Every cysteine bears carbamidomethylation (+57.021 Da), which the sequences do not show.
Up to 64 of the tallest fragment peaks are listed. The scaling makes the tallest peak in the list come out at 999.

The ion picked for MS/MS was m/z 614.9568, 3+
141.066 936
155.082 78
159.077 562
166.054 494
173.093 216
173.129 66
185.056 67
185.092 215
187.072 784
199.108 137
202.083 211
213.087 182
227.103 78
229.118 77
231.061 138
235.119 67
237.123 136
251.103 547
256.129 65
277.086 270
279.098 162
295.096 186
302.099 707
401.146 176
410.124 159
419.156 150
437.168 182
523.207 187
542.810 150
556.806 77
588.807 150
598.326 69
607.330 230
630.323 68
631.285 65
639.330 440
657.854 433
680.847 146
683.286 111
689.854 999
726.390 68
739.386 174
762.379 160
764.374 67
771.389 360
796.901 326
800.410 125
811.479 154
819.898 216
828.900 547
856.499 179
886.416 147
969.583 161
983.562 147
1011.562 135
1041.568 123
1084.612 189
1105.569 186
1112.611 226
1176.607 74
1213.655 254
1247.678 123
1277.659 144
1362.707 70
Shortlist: {"ADDYTTANARKLIDEM[+15.9949]": "confident, 99%"}
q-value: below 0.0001
Peak labels:
| m/z | ion |
|---|---|
| 166.054 | y(1)+ |
| 295.096 | y(2)+ |
| 410.124 | y(3)+ |
| 523.207 | y(4)+ |
| 1105.569 | y(9)+ |
| 1176.607 | y(10)+ |
| 588.807 | y(10)++ |
| 1277.659 | y(11)+ |
| 639.330 | y(11)++ |
| 689.854 | y(12)++ |
| 771.389 | y(13)++ |
| 828.900 | y(14)++ |
| 886.416 | y(15)++ |
| 187.072 | b(2)+ |
| 302.099 | b(3)+ |
| 277.086 | y(2)-H2O+ |
| 1041.568 | y(9)-CH4SO+ |
| 1112.611 | y(10)-CH4SO+ |
| 556.806 | y(10)-CH4SO++ |
| 1213.655 | y(11)-CH4SO+ |
| 607.330 | y(11)-CH4SO++ |
| 630.323 | y(11)-H2O++ |
| 657.854 | y(12)-CH4SO++ |
| 680.847 | y(12)-H2O++ |
| 739.386 | y(13)-CH4SO++ |
| 762.379 | y(13)-H2O++ |
| 796.901 | y(14)-CH4SO++ |
| 819.898 | y(14)-H2O++ |
| 159.077 | a(2)+ |
| 155.082 | int. TA-H2O |
| 173.093 | int. TA |
| 229.118 | int. ID |
| 231.061 | int. DD |
| 251.103 | int. DY-CO |
| 279.098 | int. DY |

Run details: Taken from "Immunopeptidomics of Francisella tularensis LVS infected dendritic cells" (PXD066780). A protease was not used on the sample before the peptides were measured. For these measurements the instrument was Q Exactive.